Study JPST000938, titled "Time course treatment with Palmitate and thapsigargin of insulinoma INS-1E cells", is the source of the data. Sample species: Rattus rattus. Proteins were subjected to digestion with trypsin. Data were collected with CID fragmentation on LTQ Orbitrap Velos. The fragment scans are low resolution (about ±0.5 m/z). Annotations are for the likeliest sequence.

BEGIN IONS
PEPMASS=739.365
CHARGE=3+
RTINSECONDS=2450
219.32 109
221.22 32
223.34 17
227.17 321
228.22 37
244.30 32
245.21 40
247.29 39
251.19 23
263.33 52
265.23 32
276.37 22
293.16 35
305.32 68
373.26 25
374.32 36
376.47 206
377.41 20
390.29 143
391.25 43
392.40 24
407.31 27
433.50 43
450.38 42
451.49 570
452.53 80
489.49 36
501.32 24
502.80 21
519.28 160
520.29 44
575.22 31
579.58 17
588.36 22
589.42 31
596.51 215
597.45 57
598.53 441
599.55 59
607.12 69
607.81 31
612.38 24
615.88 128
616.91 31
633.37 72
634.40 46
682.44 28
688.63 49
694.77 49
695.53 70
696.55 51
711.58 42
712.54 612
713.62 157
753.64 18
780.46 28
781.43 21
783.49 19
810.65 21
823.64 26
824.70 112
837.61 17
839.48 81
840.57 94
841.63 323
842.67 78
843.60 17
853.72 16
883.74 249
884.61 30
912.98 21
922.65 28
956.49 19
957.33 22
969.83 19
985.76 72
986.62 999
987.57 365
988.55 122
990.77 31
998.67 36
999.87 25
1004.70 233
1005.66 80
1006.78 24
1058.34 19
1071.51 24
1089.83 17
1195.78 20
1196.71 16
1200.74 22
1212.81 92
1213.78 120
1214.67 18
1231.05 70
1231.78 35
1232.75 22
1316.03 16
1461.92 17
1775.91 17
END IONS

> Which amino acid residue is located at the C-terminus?
K (lysine).

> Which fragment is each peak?
y_1 at 451.49, y_2 at 598.53, y_3 at 712.54, y_4 at 841.63, y_5 at 1004.70, y_7 2+ at 615.88, b_1 at 376.47, b_3 at 596.51, b_5 at 839.48, b_6 at 986.62, b_9 2+ at 688.63, y_3-NH3 at 695.53, y_4-H2O at 823.64, y_4-NH3 at 824.70, y_7-NH3 at 1213.78, b_12 2+ or y_11-H2O 2+ at 883.74, b_8 or y_7-H2O at 1212.81, b_1 iso1 at 377.41, y_1 iso1 at 452.53, b_3 iso1 at 597.45, y_2 iso1 at 599.55, y_3 iso1 at 713.62, y_4 iso1 at 842.67, b_6 iso1 at 987.57, y_5 iso1 at 1005.66, y_7-NH3 iso1 at 1214.67

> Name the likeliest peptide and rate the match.
(+304.21)-AGYQDM(+15.99)PEYENFK(+304.21)
Chance of being right: 99%

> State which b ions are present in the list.
b1, b3, b5, b6 and b9.